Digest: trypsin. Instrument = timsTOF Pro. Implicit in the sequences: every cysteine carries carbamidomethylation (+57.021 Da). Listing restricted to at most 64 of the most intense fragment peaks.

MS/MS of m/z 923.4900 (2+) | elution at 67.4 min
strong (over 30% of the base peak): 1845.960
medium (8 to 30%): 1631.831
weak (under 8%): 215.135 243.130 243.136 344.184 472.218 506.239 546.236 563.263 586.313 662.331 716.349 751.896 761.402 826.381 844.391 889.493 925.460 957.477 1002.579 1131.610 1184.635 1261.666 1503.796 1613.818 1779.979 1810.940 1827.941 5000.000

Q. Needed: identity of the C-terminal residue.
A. K, lysine.

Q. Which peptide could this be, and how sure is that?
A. TLELEEELKVVGNNMK, 99%

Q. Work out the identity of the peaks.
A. b2 215.14 | b3 344.18 | y4 506.24 | y5-NH3 546.24 | y5 563.26 | b5 586.31 | y6 662.33 | y13²⁺ 751.90 | y7 761.40 | b7-H2O 826.38 | b7 844.39 | y8 889.49 | b8 957.48 | y9 1002.58 | y10 1131.61 | b10 1184.64 | y14-H2O 1613.82 | y14 1631.83 | parent 1845.96

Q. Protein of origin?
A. Tropomyosin (EDS130_LOCUS26412, A0A814XVR1, Adineta ricciae), residues 200 to 215; it is shared, with other genes numbering 2.